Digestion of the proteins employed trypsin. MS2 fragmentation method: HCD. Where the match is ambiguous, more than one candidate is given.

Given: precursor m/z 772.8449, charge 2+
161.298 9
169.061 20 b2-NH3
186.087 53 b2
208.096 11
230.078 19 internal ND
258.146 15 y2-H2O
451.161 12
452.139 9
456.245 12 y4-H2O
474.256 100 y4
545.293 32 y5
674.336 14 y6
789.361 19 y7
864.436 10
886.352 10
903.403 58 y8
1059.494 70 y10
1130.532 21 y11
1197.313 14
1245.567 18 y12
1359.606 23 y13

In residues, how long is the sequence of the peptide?
It contains 15 residues.

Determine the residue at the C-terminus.
That is lysine (K).

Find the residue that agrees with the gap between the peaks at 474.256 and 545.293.
With a residue mass of 71.037, alanine (A) matches the gap of 71.037.

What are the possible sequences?
GQNDAGVNDEAPTEK
ID confidence: 0.99

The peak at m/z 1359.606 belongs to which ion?
The m/z 1359.606 peak is y13, meaning the last 13 residues (NDAGVNDEAPTEK), charge 1+.

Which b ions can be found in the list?
b2.

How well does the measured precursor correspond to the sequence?
The m/z should be 772.8448 in theory, so the error is +0.1 ppm.

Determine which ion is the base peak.
The m/z 474.256 peak is y4, meaning the last 4 residues (PTEK), charge 1+.